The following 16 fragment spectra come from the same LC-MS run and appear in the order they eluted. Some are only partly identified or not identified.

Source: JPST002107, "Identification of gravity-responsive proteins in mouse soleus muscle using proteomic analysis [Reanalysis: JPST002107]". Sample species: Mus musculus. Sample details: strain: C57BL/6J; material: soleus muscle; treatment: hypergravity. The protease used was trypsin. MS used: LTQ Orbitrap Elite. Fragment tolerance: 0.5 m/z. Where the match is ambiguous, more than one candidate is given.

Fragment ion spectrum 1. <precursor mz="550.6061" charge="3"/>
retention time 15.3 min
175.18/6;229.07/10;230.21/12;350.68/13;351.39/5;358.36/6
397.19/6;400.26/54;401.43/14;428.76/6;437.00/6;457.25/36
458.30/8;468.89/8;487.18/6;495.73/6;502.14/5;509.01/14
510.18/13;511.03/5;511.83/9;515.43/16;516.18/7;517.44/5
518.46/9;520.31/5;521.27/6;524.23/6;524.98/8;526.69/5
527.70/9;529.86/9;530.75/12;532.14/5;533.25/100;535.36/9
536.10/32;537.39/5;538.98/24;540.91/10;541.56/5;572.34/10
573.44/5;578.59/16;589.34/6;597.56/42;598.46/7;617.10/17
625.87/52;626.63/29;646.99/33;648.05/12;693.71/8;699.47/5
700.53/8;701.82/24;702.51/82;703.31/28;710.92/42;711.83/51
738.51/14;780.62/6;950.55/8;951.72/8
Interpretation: TQQHYYEK[+57.0215]DPKR
Estimated confidence: outside chance, 35%
Alternatives: TQQHYYEKDPK[+57.0215]R - outside chance, 20%; TQQHYYEKD[+57.0215]PKR - outside chance, 15%; other - outside chance, 30%
The peaks do not settle the modification site.
Measured neutral mass: 1648.796 Da
Identified fragments for the leading candidate: 175.18 y_1 | 230.21 b_2 | 350.68 y_5^2+ | 358.36 b_3 | 400.26 y_3 | 401.43 y_3 13C | 515.43 y_4 | 578.59 y_8^2+ | 617.10 b_9-H2O^2+ | 625.87 b_9^2+ | 646.99 y_9^2+ | 700.53 y_5 | 710.92 y_10^2+ | 738.51 b_11^2+ | 950.55 b_7

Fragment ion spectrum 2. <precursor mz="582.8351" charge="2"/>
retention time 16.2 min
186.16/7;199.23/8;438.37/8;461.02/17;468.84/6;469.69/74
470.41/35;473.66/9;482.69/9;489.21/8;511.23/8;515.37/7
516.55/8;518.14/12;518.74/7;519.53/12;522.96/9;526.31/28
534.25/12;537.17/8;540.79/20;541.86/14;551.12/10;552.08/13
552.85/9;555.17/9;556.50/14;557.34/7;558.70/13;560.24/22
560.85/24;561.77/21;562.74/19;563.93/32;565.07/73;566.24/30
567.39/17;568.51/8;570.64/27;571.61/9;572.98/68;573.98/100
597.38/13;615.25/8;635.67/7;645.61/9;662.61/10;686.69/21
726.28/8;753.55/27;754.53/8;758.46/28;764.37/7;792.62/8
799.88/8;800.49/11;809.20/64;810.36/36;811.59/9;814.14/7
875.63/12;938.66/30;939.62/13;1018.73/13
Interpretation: LIKGE[+57.0215]KYEK
Estimated confidence: favoured, 70%
Alternatives: LIKGEK[+57.0215]YEK - outside chance, 5%; other - outside chance, 25%
The peaks do not settle the modification site.
Measured neutral mass: 1163.656 Da
Identified fragments for the leading candidate: 199.23 a_2 | 469.69 y_7^2+ | 526.31 y_8^2+ | 573.98 precursor-H2O^2+ | 753.55 y_5 | 754.53 y_5 13C | 792.62 y_6-H2O | 938.66 y_7 | 939.62 y_7 13C | 1018.73 b_8

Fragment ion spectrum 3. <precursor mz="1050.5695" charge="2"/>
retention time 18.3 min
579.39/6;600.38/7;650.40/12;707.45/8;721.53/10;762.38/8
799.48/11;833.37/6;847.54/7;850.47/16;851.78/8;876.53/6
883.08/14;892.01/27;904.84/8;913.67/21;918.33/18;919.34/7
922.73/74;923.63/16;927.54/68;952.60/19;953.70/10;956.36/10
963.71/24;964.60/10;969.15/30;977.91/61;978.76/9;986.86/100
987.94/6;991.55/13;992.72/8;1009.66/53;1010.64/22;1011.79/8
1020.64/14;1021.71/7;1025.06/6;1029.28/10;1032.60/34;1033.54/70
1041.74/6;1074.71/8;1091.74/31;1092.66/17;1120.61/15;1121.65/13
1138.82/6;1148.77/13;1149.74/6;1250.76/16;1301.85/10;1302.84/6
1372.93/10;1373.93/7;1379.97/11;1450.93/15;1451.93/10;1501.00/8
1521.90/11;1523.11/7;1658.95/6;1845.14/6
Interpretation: KKGQHAAEIQPLAQSH[+57.0215]ATK
Estimated confidence: favoured, 70%
Alternatives: other - outside chance, 30%
Measured neutral mass: 2099.124 Da
Identified fragments: 579.39 b_5 | 600.38 y_5 | 650.40 b_6 | 721.53 b_7 | 799.48 y_7 | 850.47 b_8 | 913.67 y_17-H2O^2+ | 922.73 y_17^2+ | 963.71 b_9 | 964.60 b_9 13C | 977.91 b_18^2+ or y_18-H2O^2+ | 986.86 y_18^2+ | 991.55 y_9-H2O | 992.72 y_9-H2O 13C | 1009.66 y_9 | 1010.64 y_9 13C | 1041.74 precursor-H2O^2+ | 1074.71 b_10-NH3 | 1091.74 b_10 | 1092.66 b_10 13C | 1120.61 y_10-NH3 | 1121.65 y_10-NH3 13C | 1250.76 y_11 | 1301.85 b_12 | 1302.84 b_12 13C | 1372.93 b_13 | 1373.93 b_13 13C | 1379.97 y_12 | 1450.93 y_13 | 1451.93 y_13 13C | 1501.00 b_14 | 1521.90 y_14 | 1658.95 y_15

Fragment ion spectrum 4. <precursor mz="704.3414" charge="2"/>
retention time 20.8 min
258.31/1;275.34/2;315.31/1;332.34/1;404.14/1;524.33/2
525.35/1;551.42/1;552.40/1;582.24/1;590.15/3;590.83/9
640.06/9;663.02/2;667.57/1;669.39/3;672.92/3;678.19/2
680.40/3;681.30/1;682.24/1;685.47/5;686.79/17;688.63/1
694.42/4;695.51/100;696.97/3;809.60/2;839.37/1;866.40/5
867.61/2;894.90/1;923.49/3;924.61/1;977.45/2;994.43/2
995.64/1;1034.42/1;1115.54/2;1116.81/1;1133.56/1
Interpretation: EVK[+57.0215]QGEEFEQK
Estimated confidence: favoured, 70%
Alternatives: other - outside chance, 30%
Measured neutral mass: 1406.668 Da
Identified fragments: 640.06 y_10^2+ | 680.40 y_5 | 681.30 y_5 13C | 695.51 precursor-H2O^2+ | 866.40 y_7 | 977.45 y_8-NH3 | 994.43 y_8

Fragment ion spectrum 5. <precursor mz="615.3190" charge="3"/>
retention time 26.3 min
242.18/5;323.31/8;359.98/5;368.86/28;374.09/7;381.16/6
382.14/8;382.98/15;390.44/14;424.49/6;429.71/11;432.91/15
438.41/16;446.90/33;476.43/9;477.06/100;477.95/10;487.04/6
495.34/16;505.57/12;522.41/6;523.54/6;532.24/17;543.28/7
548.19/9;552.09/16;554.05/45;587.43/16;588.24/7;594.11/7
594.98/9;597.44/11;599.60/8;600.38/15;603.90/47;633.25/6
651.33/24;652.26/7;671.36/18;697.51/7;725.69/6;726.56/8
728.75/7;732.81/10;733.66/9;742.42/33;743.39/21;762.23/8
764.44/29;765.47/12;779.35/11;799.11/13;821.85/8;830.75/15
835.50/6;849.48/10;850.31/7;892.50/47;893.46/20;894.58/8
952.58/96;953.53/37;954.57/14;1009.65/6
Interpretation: GQH[+57.0215]AAEIQPLAQSHATK
Estimated confidence: uncertain, 40%
Alternatives: [+57.0215]-GQHAAEIQPLAQSHATK - outside chance, 25%; other - outside chance, 35%
The peaks do not settle the modification site.
Measured neutral mass: 1842.935 Da
Identified fragments for the leading candidate: 382.98 b_7^2+ | 446.90 b_8^2+ | 477.06 y_9^2+ | 495.34 b_9^2+ | 522.41 b_5 | 552.09 b_10^2+ | 554.05 y_15^3+ | 587.43 b_11^2+ | 597.44 y_11^2+ | 633.25 b_6-H2O | 651.33 b_6 | 652.26 b_6 13C | 671.36 y_6 | 697.51 y_13^2+ | 732.81 y_14^2+ | 742.42 y_7 | 764.44 b_7 | 765.47 b_7 13C | 799.11 b_15^2+ | 849.48 b_16^2+ | 892.50 b_8 | 893.46 b_8 13C | 952.58 y_9 | 953.53 y_9 13C

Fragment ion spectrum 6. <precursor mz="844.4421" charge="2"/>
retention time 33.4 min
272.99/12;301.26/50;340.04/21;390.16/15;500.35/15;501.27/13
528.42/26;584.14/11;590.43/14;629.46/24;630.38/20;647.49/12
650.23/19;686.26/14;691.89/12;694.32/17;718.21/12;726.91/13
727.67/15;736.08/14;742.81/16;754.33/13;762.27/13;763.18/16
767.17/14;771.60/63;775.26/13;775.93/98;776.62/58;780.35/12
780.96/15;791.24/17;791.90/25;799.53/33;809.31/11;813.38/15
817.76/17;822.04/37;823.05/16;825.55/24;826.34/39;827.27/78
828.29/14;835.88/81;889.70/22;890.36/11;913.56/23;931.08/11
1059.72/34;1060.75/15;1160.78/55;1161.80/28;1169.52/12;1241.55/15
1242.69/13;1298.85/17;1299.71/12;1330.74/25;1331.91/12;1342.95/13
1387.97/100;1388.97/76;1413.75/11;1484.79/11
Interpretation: HYGGLTGLNK[+57.0215]AETAAK
Estimated confidence: favoured, 65%
Alternatives: HYGGLTGLNKAE[+57.0215]TAAK - outside chance, 5%; other - outside chance, 30%
The peaks do not settle the modification site.
Measured neutral mass: 1686.870 Da
Identified fragments for the leading candidate: 301.26 b_2 | 500.35 a_5 | 528.42 b_5 | 590.43 y_6 | 629.46 b_6 | 736.08 b_14^2+ | 771.60 b_15^2+ or a_8 | 775.93 y_15^2+ | 799.53 b_8 | 835.88 precursor-H2O^2+ | 889.70 y_8 | 913.56 b_9 | 1059.72 y_10 | 1060.75 y_10 13C | 1160.78 y_11 | 1161.80 y_11 13C | 1298.85 b_12 | 1299.71 b_12 13C | 1330.74 y_13 | 1331.91 y_13 13C | 1387.97 y_14 | 1388.97 y_14 13C

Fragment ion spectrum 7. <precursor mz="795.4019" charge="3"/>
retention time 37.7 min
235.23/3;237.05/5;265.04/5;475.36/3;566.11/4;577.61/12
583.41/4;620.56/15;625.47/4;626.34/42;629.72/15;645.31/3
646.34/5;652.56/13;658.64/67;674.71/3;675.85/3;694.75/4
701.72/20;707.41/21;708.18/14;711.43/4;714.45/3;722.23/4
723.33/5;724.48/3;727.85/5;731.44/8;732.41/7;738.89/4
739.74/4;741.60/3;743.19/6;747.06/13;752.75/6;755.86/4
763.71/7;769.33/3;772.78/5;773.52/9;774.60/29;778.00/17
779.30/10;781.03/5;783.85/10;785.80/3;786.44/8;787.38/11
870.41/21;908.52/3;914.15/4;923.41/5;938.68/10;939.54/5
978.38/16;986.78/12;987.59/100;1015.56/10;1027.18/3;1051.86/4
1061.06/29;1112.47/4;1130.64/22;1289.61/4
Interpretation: TYFPHFDVSHGSAQVKGH[+57.0215]GKK
Estimated confidence: outside chance, 35%
Alternatives: TYFPHFDVSHGSAQVKGHGK[+57.0215]K - outside chance, 30%; TYFPHFDVSHGSAQVK[+57.0215]GHGKK - outside chance, 5%; other - outside chance, 30%
The peaks do not settle the modification site.
Measured neutral mass: 2383.184 Da
Identified fragments for the leading candidate: 237.05 a_2 | 265.04 b_2 | 577.61 y_11^2+ | 583.41 y_5 | 626.34 y_17^3+ | 646.34 b_5 | 652.56 y_18-H2O^3+ | 658.64 y_18^3+ | 707.41 y_19^3+ | 711.43 y_6 | 738.89 y_14^2+ | 747.06 b_20^3+ | 779.30 b_14-NH3^2+ or b_14-H2O^2+ | 870.41 y_16^2+ | 908.52 b_7 | 938.68 y_8 or y_17^2+ | 986.78 y_18^2+ | 1027.18 b_18^2+

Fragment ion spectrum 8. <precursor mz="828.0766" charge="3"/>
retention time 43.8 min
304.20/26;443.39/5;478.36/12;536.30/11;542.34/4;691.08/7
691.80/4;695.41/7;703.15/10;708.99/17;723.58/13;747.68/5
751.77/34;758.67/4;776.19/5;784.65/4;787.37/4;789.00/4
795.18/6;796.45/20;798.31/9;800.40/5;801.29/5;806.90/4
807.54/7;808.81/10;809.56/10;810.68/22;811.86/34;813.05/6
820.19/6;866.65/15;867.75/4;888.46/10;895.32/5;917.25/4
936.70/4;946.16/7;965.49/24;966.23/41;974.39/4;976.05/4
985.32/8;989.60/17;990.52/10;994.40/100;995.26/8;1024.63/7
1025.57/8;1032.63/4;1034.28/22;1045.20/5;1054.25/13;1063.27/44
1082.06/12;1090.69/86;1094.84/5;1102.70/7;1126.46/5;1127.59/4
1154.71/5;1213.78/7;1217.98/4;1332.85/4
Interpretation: VMK[+57.0215]HPTDLDASKITHGQFDER
Estimated confidence: outside chance, 35%
Alternatives: VMKH[+57.0215]PTDLDASKITHGQFDER - outside chance, 10%; [+57.0215]-VMKHPTDLDASKITHGQFDER - outside chance, 10%; VM[+57.0215]KHPTDLDASKITHGQFDER - outside chance, 10%; other - outside chance, 35%
The peaks do not settle the modification site.
Measured neutral mass: 2481.208 Da
Identified fragments for the leading candidate: 304.20 y_2 | 536.30 b_4-NH3 | 691.08 b_12^2+ | 723.58 a_6 | 747.68 b_13^2+ | 798.31 b_14^2+ | 888.46 y_7 | 895.32 b_16^2+ | 917.25 y_16^2+ | 965.49 y_17^2+ | 989.60 y_8 | 990.52 y_8 13C | 1032.63 b_18^2+ | 1034.28 y_18^2+ | 1094.84 b_9 | 1102.70 y_9 | 1154.71 b_20^2+ | 1213.78 y_10-NH3

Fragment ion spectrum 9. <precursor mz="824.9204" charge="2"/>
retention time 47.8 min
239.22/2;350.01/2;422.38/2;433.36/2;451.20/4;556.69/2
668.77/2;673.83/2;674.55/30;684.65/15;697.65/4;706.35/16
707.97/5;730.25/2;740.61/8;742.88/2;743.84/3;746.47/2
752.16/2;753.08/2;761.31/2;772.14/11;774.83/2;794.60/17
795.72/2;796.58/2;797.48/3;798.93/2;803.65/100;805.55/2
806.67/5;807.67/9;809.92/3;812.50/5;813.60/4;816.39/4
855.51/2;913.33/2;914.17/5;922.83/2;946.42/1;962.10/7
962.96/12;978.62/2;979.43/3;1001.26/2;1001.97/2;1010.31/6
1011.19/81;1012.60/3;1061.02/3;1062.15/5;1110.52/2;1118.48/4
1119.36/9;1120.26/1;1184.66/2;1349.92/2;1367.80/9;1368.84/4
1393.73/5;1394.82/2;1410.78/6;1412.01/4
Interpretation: no reliable match
Measured neutral mass: 1647.826 Da

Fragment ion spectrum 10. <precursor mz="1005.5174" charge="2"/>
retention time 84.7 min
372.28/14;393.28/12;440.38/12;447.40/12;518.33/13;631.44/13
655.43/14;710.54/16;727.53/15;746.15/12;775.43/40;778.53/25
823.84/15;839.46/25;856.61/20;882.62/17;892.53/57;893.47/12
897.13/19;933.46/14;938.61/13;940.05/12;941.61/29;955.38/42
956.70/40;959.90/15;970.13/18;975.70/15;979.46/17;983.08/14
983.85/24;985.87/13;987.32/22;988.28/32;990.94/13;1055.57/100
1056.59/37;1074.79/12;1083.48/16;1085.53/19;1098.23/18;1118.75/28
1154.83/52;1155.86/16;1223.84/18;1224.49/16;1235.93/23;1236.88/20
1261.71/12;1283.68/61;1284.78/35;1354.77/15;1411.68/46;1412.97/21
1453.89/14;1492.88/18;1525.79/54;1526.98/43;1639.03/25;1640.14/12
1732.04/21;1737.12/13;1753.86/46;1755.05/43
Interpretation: [+57.0215]-AKDINQEVYNFLATAGAK
Estimated confidence: uncertain, 55%
Alternatives: AK[+57.0215]DINQEVYNFLATAGAK - outside chance, 15%; other - outside chance, 30%
The peaks do not settle the modification site.
Measured neutral mass: 2009.020 Da
Identified fragments for the leading candidate: 372.28 b_3 | 447.40 y_5 | 518.33 y_6 | 631.44 y_7 | 710.54 b_6-NH3 | 727.53 b_6 | 778.53 y_8 | 839.46 b_7-NH3 | 856.61 b_7 | 892.53 y_9 | 893.47 y_9 13C | 897.13 b_16^2+ | 938.61 b_8-NH3 | 941.61 y_17^2+ | 955.38 b_8 | 1055.57 y_10 | 1056.59 y_10 13C | 1118.75 b_9 | 1154.83 y_11 | 1155.86 y_11 13C | 1283.68 y_12 | 1284.78 y_12 13C | 1411.68 y_13 | 1492.88 b_12 | 1525.79 y_14 | 1526.98 y_14 13C | 1639.03 y_15 | 1640.14 y_15 13C | 1753.86 y_16 | 1755.05 y_16 13C

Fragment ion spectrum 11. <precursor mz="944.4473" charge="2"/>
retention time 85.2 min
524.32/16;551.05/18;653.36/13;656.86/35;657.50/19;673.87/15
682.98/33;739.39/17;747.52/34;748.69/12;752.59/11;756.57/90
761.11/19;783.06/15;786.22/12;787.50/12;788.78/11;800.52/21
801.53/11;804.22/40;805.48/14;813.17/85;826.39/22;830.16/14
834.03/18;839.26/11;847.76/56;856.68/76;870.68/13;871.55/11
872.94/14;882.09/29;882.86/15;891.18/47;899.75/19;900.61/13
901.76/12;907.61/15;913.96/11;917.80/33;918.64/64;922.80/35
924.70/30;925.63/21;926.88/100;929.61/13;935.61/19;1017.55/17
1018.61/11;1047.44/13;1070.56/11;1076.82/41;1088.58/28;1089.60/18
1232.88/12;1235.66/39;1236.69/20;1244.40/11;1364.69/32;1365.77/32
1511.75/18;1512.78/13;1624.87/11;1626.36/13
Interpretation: [+57.0215]-ELTEEKETAFEFLSSA
Estimated confidence: outside chance, 25%
Alternatives: ELTEEK[+57.0215]ETAFEFLSSA - outside chance, 15%; ELTEE[+57.0215]KETAFEFLSSA - outside chance, 10%; E[+57.0215]LTEEKETAFEFLSSA - outside chance, 10%; other - uncertain, 40%
The peaks do not settle the modification site.
Measured neutral mass: 1886.880 Da
Identified fragments for the leading candidate: 524.32 y_5 | 653.36 y_6 | 682.98 b_11^2+ | 756.57 b_12^2+ | 787.50 b_6 | 800.52 y_7 | 801.53 y_7 13C | 813.17 b_13^2+ | 856.68 b_14^2+ | 935.61 precursor-H2O^2+ | 1017.55 b_8 | 1018.61 b_8 13C | 1070.56 b_9-H2O | 1088.58 b_9 | 1089.60 b_9 13C | 1235.66 b_10 | 1236.69 b_10 13C | 1364.69 b_11 | 1365.77 b_11 13C | 1511.75 b_12 | 1512.78 b_12 13C | 1624.87 b_13

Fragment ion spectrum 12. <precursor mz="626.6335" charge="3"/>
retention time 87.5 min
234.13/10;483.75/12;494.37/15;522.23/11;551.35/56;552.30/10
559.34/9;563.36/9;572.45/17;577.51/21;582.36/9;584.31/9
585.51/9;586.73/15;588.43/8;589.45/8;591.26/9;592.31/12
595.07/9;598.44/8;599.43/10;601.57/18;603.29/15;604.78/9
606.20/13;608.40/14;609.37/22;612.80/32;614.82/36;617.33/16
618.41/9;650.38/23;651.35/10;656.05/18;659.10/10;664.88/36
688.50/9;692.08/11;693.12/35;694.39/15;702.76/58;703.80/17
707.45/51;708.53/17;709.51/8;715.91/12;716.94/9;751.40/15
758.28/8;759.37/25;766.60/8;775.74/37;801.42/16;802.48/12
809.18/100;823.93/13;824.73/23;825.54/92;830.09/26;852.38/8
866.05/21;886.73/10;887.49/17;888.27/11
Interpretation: NFDD[+57.0215]YMKSLGVGFATR
Estimated confidence: uncertain, 40%
Alternatives: NFDDYM[+57.0215]KSLGVGFATR - outside chance, 25%; NFDDYMK[+57.0215]SLGVGFATR - outside chance, 10%; other - outside chance, 25%
The peaks do not settle the modification site.
Measured neutral mass: 1876.879 Da
Identified fragments for the leading candidate: 234.13 a_2 | 494.37 y_4 | 551.35 y_5 | 552.30 y_5 13C | 614.82 b_10^2+ | 650.38 y_6 | 651.35 y_6 13C | 693.12 b_12^2+ | 707.45 y_7 | 708.53 y_7 13C | 751.40 y_13^2+ | 766.60 b_13^2+ | 809.18 y_14^2+ | 852.38 b_15^2+

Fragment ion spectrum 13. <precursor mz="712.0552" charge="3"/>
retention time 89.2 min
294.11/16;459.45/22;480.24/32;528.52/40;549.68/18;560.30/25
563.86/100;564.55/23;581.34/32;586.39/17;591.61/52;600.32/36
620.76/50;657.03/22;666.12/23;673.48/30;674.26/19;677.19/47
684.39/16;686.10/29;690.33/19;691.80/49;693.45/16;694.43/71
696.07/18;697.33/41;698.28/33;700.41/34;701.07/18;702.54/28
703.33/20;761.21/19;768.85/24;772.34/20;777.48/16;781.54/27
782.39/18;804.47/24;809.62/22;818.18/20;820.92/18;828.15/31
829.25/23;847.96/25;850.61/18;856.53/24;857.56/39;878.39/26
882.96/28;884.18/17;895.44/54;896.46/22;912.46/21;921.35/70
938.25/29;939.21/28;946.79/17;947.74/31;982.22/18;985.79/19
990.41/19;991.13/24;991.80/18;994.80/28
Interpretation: [+43.0058]-RAVEKLSVEALNSLTGEFK
Estimated confidence: favoured, 70%
Alternatives: other - outside chance, 30%
Measured neutral mass: 2133.144 Da
Identified fragments: 294.11 y_2 | 480.24 y_4 | 528.52 b_9^2+ | 563.86 b_10^2+ | 581.34 y_5 | 620.76 b_11^2+ | 694.43 y_6 | 777.48 b_14^2+ | 781.54 y_7 | 782.39 y_7 13C | 828.15 b_15^2+ | 856.53 b_16^2+ | 878.39 y_8-NH3 | 882.96 y_16^2+ | 895.44 y_8 | 896.46 y_8 13C | 921.35 b_17^2+ | 994.80 b_18^2+

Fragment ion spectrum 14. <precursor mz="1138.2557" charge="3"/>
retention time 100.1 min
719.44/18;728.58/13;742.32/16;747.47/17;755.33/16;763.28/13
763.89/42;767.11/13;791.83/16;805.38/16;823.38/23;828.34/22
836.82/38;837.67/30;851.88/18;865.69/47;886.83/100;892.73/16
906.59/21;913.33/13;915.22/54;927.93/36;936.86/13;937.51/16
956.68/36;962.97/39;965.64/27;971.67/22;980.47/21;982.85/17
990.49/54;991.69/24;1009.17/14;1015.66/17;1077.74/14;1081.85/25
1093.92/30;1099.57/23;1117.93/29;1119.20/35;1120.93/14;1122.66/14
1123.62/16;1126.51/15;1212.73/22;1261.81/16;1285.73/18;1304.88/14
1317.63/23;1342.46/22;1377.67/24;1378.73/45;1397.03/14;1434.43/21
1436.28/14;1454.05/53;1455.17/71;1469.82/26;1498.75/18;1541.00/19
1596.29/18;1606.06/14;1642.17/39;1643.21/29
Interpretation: none found
Measured neutral mass: 3411.745 Da

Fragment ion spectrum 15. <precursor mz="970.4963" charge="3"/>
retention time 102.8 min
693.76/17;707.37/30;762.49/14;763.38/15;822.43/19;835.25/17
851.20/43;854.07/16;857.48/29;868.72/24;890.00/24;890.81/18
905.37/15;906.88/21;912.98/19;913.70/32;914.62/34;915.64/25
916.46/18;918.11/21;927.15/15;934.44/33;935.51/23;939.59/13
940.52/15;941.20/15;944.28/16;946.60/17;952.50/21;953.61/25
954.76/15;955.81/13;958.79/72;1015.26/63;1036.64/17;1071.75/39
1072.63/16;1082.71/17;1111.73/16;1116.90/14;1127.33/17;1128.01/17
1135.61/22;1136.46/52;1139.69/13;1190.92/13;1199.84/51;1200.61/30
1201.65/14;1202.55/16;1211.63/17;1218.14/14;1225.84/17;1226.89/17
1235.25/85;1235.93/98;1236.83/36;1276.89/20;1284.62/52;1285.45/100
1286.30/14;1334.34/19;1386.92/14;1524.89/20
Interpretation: AVAVVAQQLLSQ[+0.9840]GEHYWEVEVGDKPR
Estimated confidence: outside chance, 30%
Alternatives: AVAVVAQ[+0.9840]QLLSQGEHYWEVEVGDKPR - outside chance, 20%; AVAVVAQQLLSQGEHYWEVEVGDKPR with an M+1 precursor - outside chance, 15%; AVAVVAQQ[+0.9840]LLSQGEHYWEVEVGDKPR - outside chance, 10%; other - outside chance, 25%
Measured neutral mass: 2908.467 Da
Identified fragments for the leading candidate: 822.43 y_13^2+ | 851.20 y_14^2+ | 958.79 y_16^2+ | 1015.26 y_17^2+ | 1071.75 y_18^2+ | 1136.46 y_19^2+ | 1199.84 y_20^2+ | 1235.93 y_21^2+ | 1285.45 y_22^2+

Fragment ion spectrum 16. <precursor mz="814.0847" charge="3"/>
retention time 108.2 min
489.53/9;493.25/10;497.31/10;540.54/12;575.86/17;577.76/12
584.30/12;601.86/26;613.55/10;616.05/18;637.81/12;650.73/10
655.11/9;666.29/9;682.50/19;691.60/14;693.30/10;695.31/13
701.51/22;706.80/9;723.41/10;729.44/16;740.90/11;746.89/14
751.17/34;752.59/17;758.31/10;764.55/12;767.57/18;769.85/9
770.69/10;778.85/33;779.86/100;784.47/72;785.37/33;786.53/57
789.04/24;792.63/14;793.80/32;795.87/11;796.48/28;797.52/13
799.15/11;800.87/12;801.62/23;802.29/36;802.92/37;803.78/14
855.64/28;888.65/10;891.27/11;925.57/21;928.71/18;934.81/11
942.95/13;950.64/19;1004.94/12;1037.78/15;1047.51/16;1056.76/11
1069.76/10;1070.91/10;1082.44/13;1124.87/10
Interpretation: [+57.0215]-ALNVEPDGTGLTC[+57.0215]SLAPNILSQL
Estimated confidence: outside chance, 30%
Alternatives: ALNVE[+57.0215]PDGTGLTC[+57.0215]SLAPNILSQL - outside chance, 5%; other - favoured, 65%
The peaks do not settle the modification site.
Measured neutral mass: 2439.232 Da
Identified fragments for the leading candidate: 584.30 b_5 | 613.55 b_12^2+ | 784.47 y_7 | 785.37 y_7 13C | 793.80 b_15^2+ | 796.48 b_7 | 797.52 b_7 13C | 855.64 y_8 | 934.81 b_18^2+